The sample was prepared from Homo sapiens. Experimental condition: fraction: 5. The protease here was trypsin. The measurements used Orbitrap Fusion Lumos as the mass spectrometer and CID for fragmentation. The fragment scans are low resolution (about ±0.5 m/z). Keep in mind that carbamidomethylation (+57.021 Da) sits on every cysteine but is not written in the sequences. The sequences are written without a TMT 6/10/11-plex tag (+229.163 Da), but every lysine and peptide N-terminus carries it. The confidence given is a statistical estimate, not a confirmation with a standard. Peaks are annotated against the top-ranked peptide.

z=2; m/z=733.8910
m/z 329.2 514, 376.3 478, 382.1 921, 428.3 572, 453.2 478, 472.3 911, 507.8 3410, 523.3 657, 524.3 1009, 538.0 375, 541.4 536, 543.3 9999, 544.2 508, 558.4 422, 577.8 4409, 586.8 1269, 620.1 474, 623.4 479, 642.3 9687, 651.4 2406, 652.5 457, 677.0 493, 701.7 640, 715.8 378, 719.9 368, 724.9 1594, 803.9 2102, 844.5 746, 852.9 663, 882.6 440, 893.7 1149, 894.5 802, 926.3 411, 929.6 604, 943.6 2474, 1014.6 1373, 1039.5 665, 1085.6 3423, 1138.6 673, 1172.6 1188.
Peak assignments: y(3) (382.1); y(4) (453.2); y(5) (524.3); y(6) (623.4); y(9) (926.3); y(10) (1039.5); y(11) (1138.6); b(1) (329.2); b(2) (428.3); b(3) (541.4); b(6) (844.5); b(7) (943.6); b(8) (1014.6); b(9) (1085.6); b(10) (1172.6); b(3)-H2O (523.3); parent-H2O^2+ (724.9)
Best match: VVIGMDVAASEF 0.99
Formula: C63[13C]4H108N13[15N]O20S; Theoretical neutral mass: 1465.7690 Da; Precursor mass error: -1.0 ppm; Matched intensity: 29%; Bond coverage: 8 of 11; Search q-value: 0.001; Neutral mass: 1465.767 Da; Residues whose order the peaks leave open: G4-D6, E11-F12